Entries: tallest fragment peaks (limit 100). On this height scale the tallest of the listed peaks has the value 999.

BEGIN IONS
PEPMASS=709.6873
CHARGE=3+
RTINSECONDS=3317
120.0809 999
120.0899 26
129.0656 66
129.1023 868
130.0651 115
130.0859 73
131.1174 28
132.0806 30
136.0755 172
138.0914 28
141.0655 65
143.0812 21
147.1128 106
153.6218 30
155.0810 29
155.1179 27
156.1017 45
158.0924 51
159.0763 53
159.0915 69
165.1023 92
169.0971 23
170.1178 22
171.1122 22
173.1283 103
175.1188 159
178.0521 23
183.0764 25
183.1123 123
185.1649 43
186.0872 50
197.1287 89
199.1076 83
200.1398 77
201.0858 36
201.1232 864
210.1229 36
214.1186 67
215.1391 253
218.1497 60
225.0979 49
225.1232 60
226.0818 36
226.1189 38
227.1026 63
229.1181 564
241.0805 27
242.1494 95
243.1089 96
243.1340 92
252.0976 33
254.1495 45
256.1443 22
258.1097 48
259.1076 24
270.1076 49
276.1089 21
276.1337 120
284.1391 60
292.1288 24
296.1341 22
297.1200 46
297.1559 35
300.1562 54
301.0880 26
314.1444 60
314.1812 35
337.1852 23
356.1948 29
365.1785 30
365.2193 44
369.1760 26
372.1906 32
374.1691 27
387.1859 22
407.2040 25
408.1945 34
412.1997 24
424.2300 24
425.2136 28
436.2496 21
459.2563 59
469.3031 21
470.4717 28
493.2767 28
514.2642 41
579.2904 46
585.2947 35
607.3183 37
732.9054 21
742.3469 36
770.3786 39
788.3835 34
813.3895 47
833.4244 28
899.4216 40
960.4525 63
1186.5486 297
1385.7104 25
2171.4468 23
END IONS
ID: VEASLQNAKPEFAYQFER
How sure: 99%
Not ruled out: none found
Modified residues: none; Bonds covered: 10 of 17; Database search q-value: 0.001; Protein: Glutamine--tRNA ligase (glnS, A0ABT7PUD8); Location: 503-520; Precursor neutral mass: 2126.040 Da
Assignments:
120.08 → Imm-F
136.08 → Imm-Y
141.07 → int AS-H2O
158.09 → y1-NH3+
159.08 → int AS
175.12 → y1+
183.08 → int EA-H2O
186.09 → int NA
199.11 → int PE-CO
200.14 → int AK
201.09 → int EA
201.12 → a2+
226.12 → y3++
227.10 → int PE
229.12 → b2+
242.15 → int LQ
243.11 → int QN
276.13 → int QF
292.13 → int YQ
300.16 → b3+
314.14 → int QNA
314.18 → int NAK
356.19 → int LQN
369.18 → b4-H2O+
374.17 → int PEF
387.19 → b4+
407.20 → y6++
579.29 → y4+
742.35 → y5+
813.39 → y6+
960.45 → y7+
1186.55 → y9+
1385.71 → b13+

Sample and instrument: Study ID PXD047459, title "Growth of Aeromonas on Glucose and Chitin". Organisms in this study: Aeromonas bestiarum and Aeromonas rivuli. Recorded for this sample: strain: DSM 13956; material: culture supernatant (secretome); medium: M9 minimal medium with amorphous chitin 0.5 g/L. Proteolytic enzyme: trypsin. Fragmentation was carried out by HCD, with Q Exactive HF as the instrument.